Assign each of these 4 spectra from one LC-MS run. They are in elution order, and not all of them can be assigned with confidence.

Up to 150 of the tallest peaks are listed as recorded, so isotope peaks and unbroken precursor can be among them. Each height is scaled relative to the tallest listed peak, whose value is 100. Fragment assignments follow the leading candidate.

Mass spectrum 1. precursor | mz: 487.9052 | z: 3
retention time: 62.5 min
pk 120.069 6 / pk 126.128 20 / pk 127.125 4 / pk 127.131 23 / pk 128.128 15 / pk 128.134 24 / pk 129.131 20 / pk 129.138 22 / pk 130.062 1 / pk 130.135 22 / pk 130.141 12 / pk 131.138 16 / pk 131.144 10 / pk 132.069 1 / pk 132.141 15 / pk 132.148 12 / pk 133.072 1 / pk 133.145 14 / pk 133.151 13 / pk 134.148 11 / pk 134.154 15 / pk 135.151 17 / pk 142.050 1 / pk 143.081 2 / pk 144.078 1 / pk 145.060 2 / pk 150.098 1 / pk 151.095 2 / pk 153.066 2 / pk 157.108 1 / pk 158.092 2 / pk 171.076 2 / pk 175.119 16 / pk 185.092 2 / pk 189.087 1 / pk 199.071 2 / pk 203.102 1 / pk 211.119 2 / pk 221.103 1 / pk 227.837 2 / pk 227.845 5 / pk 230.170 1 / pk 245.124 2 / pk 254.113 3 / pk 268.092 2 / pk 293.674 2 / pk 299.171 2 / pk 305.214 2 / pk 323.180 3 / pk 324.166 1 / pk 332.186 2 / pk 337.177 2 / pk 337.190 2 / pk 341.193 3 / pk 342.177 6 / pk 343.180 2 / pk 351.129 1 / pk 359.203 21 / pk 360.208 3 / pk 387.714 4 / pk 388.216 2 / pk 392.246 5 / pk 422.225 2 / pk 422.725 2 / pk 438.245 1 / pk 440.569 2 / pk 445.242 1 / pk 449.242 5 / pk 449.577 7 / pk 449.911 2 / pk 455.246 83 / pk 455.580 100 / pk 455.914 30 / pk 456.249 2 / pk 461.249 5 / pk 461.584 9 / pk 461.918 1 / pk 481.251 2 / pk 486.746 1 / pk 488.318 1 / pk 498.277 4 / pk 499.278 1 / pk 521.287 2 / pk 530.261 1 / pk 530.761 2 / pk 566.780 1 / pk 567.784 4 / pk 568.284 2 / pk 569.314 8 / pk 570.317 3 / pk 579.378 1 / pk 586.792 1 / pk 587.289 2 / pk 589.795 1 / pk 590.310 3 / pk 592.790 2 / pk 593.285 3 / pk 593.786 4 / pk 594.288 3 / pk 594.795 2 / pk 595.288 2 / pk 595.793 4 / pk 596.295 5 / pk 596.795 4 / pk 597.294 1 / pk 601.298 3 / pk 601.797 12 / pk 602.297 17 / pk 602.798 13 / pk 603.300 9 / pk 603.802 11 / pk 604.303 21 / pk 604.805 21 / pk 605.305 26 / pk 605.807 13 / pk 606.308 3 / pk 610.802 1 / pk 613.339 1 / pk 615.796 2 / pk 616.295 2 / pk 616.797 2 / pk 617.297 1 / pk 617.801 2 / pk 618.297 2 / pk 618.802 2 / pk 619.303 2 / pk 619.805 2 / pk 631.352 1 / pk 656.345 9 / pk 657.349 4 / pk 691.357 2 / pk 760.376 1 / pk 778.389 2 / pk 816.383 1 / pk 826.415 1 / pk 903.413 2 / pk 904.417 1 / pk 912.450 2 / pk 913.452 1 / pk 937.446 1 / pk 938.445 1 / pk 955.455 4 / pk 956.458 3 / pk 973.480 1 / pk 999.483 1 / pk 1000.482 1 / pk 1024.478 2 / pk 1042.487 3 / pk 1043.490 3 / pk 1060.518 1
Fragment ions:
y1 175.119
y3 359.203
y5 2+ 293.674
y6 2+ 337.190
y7 2+ 387.714
b1 392.246
b2 521.287
y1-H2O 157.108
y1-NH3 158.092
y2-NH3 245.124
y3-H2O 341.193
y3-NH3 342.177
y4-NH3 498.277
y5-NH3 569.314
y6-NH3 656.345
y8-H3PO4 2+ 422.225
b3-H3PO4 590.310
b4-H3PO4 691.357
b5-H3PO4 778.389
prec-H3PO4 3+ 455.246
intact tag 305.214
reporter 126.128
reporter 127.125
reporter 127.131
reporter 128.128
reporter 128.134
reporter 129.131
reporter 129.138
reporter 130.135
reporter 130.141
reporter 131.138
reporter 131.144
reporter 132.141
reporter 132.148
reporter 133.145
reporter 133.151
reporter 134.148
reporter 134.154
reporter 135.151
y3-NH3 iso1 343.180
y3 iso1 360.208
y7 2+ iso1 388.216
y8-H3PO4 2+ iso1 422.725
prec-H3PO4 3+ iso1 455.580
prec-H3PO4 3+ iso2 455.914
prec-H3PO4 3+ iso3 456.249
y4-NH3 iso1 499.278
y5-NH3 iso1 570.317
y6-NH3 iso1 657.349
Proposed peptides:
1. (tmtpro)-SES(ph)TSARPSR (prob. 98%)

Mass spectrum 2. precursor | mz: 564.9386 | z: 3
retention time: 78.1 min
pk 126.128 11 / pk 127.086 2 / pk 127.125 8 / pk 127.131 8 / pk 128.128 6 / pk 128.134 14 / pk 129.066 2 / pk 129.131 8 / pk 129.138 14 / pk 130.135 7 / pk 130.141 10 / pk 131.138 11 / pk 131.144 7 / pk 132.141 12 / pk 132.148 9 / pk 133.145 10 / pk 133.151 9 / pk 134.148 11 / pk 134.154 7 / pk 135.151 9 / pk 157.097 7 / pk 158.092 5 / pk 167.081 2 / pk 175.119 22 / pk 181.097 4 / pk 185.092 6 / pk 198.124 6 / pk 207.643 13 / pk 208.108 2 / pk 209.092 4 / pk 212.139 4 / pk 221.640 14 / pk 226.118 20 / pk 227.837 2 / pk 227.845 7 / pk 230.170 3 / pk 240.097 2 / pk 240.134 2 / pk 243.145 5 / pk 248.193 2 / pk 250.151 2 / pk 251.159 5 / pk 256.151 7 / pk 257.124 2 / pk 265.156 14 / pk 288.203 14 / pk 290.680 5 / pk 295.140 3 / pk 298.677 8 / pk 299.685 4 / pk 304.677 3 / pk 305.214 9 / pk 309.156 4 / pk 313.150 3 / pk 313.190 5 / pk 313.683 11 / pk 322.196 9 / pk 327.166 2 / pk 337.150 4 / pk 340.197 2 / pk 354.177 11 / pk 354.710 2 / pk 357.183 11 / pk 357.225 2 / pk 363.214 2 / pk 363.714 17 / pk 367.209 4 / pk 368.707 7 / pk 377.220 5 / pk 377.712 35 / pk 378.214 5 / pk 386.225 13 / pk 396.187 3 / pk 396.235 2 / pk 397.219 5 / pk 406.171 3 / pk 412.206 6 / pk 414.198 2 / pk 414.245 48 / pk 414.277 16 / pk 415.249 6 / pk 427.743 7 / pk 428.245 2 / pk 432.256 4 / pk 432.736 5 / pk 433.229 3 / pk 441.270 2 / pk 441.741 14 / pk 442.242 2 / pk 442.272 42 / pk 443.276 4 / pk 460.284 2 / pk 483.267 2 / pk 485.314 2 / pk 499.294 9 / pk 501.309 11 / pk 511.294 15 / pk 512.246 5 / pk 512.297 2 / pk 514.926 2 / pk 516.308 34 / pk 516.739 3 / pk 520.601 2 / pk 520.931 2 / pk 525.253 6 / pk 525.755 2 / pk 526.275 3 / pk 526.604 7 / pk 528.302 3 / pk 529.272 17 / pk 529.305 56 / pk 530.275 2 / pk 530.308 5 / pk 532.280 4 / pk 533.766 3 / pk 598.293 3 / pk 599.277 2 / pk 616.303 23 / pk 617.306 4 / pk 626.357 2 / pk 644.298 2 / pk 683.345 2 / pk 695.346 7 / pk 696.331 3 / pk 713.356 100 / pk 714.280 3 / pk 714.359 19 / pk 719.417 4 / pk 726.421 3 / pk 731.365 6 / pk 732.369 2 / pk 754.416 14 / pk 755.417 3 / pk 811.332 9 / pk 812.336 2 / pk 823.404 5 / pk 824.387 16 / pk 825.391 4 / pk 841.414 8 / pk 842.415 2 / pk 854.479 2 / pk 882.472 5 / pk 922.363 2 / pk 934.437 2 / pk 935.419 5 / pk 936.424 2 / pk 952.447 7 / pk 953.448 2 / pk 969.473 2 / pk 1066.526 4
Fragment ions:
y1 175.119
b1 442.272
b1 2+ 221.640
b2 499.294
b2 2+ 250.151
b3 2+ 299.685
y1-NH3 158.092
y5-H3PO4 483.267
b3-H2O 2+ 290.680
a1 414.277
prec-H3PO4 3+ 532.280
intact tag 305.214
reporter 126.128
reporter 127.125
reporter 127.131
reporter 128.128
reporter 128.134
reporter 129.131
reporter 129.138
reporter 130.135
reporter 130.141
reporter 131.138
reporter 131.144
reporter 132.141
reporter 132.148
reporter 133.145
reporter 133.151
reporter 134.148
reporter 134.154
reporter 135.151
b1 iso1 443.276
Proposed peptides:
1. (tmtpro)-HGVHM(ox)MVAT(ph)PGR (prob. 50%)
2. (tmtpro)-HGVHMM(ox)VAT(ph)PGR (prob. 25%)

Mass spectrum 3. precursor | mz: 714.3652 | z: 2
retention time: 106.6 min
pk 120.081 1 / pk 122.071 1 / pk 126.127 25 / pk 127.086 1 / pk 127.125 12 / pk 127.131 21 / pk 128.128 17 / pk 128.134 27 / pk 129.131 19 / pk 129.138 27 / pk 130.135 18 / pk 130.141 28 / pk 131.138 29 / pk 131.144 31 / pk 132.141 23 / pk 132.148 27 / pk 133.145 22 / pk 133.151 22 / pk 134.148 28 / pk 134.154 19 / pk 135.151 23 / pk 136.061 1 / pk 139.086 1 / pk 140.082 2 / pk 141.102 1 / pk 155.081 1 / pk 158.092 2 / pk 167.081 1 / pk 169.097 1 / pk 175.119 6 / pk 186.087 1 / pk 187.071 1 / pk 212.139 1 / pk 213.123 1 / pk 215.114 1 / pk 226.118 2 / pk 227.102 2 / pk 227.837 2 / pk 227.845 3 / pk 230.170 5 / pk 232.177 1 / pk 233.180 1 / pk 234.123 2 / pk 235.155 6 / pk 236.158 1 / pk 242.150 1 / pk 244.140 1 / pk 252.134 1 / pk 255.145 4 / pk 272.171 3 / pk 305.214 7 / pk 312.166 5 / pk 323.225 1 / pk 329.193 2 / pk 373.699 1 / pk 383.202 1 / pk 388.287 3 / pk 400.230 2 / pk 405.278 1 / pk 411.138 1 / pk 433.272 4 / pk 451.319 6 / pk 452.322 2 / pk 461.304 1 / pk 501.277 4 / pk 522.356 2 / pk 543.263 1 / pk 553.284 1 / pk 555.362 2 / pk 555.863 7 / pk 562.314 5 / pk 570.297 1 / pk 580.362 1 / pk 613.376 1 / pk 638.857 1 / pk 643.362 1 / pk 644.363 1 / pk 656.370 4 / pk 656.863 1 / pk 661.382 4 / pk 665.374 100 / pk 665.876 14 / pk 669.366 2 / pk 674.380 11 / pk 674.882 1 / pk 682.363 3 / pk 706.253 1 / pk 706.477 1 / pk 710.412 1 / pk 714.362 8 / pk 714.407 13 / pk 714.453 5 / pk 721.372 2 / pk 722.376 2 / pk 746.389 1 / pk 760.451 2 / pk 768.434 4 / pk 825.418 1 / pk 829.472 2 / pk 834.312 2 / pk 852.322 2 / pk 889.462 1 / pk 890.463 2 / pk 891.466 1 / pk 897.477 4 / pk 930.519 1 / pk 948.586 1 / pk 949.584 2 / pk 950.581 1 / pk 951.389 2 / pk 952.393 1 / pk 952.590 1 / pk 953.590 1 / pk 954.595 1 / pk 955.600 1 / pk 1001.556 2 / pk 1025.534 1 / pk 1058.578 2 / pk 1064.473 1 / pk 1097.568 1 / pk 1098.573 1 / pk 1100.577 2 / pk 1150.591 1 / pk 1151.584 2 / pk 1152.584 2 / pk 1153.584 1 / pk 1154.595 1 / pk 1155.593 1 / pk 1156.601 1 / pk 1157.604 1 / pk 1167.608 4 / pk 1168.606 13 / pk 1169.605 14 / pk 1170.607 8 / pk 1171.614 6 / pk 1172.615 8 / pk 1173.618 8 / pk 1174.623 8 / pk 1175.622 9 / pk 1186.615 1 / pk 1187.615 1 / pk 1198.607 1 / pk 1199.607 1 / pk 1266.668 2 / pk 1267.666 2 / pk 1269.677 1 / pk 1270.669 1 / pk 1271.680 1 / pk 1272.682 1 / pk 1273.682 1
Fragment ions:
y1 175.119
y2 272.171
y3 329.193
y4 400.230
y5 501.277
b1 433.272
b2 562.314
b3 661.382
b4 760.451
y1-NH3 158.092
y2-NH3 255.145
y3-NH3 312.166
y4-NH3 383.202
y6-H3PO4 570.297
y7-H3PO4 669.366
y8-H3PO4 768.434
y9-H3PO4 897.477
b5-H3PO4 829.472
b6-H3PO4 930.519
b7-H3PO4 1001.556
b8-H3PO4 1058.578
a1 405.278
prec-H3PO4 2+ 665.374
prec 2+ 714.362
GP-CO internal 127.086
GP internal 155.081
AGP internal 226.118
intact tag 305.214
reporter 126.127
reporter 127.125
reporter 127.131
reporter 128.128
reporter 128.134
reporter 129.131
reporter 129.138
reporter 130.135
reporter 130.141
reporter 131.138
reporter 131.144
reporter 132.141
reporter 132.148
reporter 133.145
reporter 133.151
reporter 134.148
reporter 134.154
reporter 135.151
prec-H3PO4 2+ iso1 665.876
Proposed peptides:
1. (tmtpro)-QEVVS(ph)TAGPR (prob. 98%)

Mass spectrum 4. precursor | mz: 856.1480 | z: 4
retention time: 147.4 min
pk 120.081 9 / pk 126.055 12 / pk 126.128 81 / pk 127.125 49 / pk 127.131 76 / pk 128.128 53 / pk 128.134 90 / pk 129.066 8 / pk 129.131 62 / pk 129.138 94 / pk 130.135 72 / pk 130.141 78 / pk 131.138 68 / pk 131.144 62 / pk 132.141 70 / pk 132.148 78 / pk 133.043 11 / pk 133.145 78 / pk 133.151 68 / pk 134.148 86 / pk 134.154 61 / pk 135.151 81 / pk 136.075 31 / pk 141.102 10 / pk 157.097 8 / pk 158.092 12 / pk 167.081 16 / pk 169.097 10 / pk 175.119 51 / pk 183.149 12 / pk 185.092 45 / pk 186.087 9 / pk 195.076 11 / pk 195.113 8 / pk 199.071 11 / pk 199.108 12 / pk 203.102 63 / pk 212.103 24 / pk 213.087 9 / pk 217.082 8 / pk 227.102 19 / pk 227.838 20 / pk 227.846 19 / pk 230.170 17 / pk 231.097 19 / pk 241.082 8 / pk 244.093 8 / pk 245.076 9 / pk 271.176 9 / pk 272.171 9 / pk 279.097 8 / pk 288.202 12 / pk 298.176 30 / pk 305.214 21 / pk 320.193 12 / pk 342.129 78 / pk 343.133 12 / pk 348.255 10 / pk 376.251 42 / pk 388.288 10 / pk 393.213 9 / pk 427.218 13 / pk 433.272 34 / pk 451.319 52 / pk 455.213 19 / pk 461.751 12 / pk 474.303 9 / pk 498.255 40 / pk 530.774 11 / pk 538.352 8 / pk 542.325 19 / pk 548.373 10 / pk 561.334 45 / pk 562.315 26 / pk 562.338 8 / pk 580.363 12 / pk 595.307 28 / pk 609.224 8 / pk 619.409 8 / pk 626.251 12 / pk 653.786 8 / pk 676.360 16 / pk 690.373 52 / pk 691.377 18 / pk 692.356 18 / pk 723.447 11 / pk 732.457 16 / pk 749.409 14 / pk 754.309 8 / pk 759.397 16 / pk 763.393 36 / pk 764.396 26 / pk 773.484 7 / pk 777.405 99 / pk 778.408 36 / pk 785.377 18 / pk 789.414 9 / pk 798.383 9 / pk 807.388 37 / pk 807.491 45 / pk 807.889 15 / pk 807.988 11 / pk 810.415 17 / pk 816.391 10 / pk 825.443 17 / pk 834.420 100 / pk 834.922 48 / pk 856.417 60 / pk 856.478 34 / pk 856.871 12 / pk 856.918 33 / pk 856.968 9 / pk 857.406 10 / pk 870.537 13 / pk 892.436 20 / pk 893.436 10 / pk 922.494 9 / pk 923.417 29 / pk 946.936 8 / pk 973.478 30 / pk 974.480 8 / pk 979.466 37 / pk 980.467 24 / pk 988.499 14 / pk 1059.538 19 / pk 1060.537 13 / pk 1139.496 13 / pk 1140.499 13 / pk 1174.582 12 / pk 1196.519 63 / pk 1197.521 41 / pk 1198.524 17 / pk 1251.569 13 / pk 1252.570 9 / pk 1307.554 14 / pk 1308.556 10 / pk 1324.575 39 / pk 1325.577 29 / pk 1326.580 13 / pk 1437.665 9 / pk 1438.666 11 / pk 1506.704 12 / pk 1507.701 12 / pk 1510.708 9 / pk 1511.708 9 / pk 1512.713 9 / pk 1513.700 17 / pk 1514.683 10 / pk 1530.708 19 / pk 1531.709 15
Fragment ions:
y1 175.119
y2 288.202
y4 474.303
y5 561.334
y6 676.360
y7 763.393
y8 892.436
y9 979.466
y10 1139.496
y11 1196.519
y12 1324.575
y13 1437.665
b1 433.272
b2 562.315
b3 690.373
b4 777.405
b6 988.499
b7 1059.538
b11 1530.708
y1-NH3 158.092
y2-NH3 271.176
y12-NH3 1307.554
y12-H2O 2+ 653.786
b4-H2O 759.397
a4 749.409
PED internal 342.129
PEDL internal 455.213
PNANND internal 626.251
C(cam) immonium 133.043
intact tag 305.214
reporter 126.128
reporter 127.125
reporter 127.131
reporter 128.128
reporter 128.134
reporter 129.131
reporter 129.138
reporter 130.135
reporter 130.141
reporter 131.138
reporter 131.144
reporter 132.141
reporter 132.148
reporter 133.145
reporter 133.151
reporter 134.148
reporter 134.154
reporter 135.151
PED internal iso1 343.133
y5 iso1 562.338
b3 iso1 691.377
y7 iso1 764.396
b4 iso1 778.408
y8 iso1 893.436
y9 iso1 980.467
b7 iso1 1060.537
y10 iso1 1140.499
y11 iso1 1197.521
y11 iso2 1198.524
y12-NH3 iso1 1308.556
y12 iso1 1325.577
y12 iso2 1326.580
y13 iso1 1438.666
b11 iso1 1531.709
Proposed peptides:
1. (tmtpro)-QEQSPNANNDQPEDLIQGC(cam)SESDSSVLR (prob. 99%)

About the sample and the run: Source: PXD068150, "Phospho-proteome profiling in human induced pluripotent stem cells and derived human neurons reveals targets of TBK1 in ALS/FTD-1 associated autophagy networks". Source species: Homo sapiens. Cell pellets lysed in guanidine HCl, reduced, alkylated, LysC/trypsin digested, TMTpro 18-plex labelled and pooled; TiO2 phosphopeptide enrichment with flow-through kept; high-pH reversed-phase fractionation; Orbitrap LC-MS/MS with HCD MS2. Sample details: method: TMTpro 18-plex, Orbitrap HCD MS2. Peptides were generated by digestion with trypsin. Fragmentation technique: HCD.